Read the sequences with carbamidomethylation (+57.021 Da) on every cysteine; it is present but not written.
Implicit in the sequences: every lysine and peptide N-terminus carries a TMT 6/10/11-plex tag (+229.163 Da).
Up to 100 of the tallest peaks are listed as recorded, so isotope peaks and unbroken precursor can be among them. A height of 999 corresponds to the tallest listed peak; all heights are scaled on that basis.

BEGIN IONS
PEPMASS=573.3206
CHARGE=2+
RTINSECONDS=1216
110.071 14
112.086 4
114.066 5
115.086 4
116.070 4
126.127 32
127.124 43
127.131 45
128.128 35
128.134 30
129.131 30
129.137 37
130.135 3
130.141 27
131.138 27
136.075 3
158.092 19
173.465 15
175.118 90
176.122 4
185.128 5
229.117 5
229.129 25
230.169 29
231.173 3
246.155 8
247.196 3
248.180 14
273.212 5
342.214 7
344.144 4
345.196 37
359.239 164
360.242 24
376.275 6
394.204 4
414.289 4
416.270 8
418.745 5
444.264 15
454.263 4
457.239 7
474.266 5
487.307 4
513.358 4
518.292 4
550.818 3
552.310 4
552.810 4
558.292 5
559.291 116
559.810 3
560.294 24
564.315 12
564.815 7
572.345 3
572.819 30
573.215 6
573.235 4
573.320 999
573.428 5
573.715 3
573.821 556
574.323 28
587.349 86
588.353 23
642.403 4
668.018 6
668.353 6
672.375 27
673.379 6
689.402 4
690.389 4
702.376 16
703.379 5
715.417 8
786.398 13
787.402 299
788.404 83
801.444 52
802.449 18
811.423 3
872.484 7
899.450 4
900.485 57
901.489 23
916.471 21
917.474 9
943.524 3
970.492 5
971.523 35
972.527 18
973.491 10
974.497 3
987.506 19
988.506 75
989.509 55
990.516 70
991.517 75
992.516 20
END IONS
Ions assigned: 175.12 y1 +R, 246.16 y2 +A, 359.24 y3 +L, 474.27 y4 +D, 587.35 y5 +L, 702.38 y6 +D, 801.44 y7 +V, 345.20 b1 +D, 444.26 b2 +V, 559.29 b3 +D, 672.38 b4 +L, 787.40 b5 +D, 900.49 b6 +L, 971.52 b7 +A, 158.09 y1-NH3, 229.13 y2-NH3, 342.21 y3-NH3, 457.24 y4-NH3, 416.27 a2, 943.52 a7, 564.32 p-H2O(2+), 573.32 p(2+), 185.13 internal LA, 229.12 internal DL, 344.14 internal DLD, 112.09 Imm-R-NH3, 230.17 intact tag, 126.13 tag reporter, 127.12 tag reporter, 127.13 tag reporter, 128.13 tag reporter, 128.13 tag reporter, 129.13 tag reporter, 129.14 tag reporter, 130.14 tag reporter, 130.14 tag reporter, 131.14 tag reporter, 176.12 y1+i, 231.17 intact tag+i, 360.24 y3+i, 560.29 b3+i, 564.82 p-H2O(2+)+i, 573.82 p(2+)+i, 574.32 p(2+)+2i, 588.35 y5+i, 673.38 b4+i, 703.38 y6+i, 788.40 b5+i, 802.45 y7+i, 901.49 b6+i, 972.53 b7+i
Suggested sequence: DVDLDLAR, probability 99%
Molecular formula: C46[13C]4H85N12[15N]O17 | Theoretical neutral mass: 1144.6291 Da | Precursor mass error: -2.1 ppm | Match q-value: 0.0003 | From protein: Alanine--tRNA ligase (ALA1, G0SF58) | Protein positions: 811-818

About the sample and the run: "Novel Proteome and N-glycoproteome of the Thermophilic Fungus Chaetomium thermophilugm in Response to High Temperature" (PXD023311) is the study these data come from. The sample analysed here came from Thermochaetoides thermophila. Sample details: strain: CGMCC 3.17990; material: mycelium; medium: CCM medium; time: 3 days growth; temperature: 30, 50 and 55 °C mixed in one TMT set; fraction: 4. The protease here was trypsin. Instrument: Q Exactive Plus (fragmentation by HCD).